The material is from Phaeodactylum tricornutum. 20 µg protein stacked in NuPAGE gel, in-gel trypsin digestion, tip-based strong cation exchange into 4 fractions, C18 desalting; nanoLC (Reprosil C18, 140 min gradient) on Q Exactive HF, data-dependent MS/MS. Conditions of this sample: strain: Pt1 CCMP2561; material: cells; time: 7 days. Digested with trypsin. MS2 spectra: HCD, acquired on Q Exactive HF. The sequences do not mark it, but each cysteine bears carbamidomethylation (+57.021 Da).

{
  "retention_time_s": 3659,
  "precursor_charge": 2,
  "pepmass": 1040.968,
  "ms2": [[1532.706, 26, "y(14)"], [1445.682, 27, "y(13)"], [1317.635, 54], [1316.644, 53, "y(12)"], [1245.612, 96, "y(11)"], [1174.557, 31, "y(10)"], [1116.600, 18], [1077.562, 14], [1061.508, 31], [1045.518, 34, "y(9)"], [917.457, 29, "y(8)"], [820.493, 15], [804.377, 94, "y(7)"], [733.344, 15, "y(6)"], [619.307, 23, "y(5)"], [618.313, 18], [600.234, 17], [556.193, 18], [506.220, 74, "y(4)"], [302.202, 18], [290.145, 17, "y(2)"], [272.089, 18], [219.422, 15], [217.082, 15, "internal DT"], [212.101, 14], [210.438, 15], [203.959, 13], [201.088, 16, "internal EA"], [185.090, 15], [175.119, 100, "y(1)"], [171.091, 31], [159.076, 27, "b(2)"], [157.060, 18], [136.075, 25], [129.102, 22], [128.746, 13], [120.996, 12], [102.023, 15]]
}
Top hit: SASSDTSEAAEQIANLSEDR [99%]
Modifications: none | Molecular formula: C81H133N25O39 | Organism: Phaeodactylum tricornutum | Residues whose order the peaks leave open: S1-A2, S3-T6, S17-E18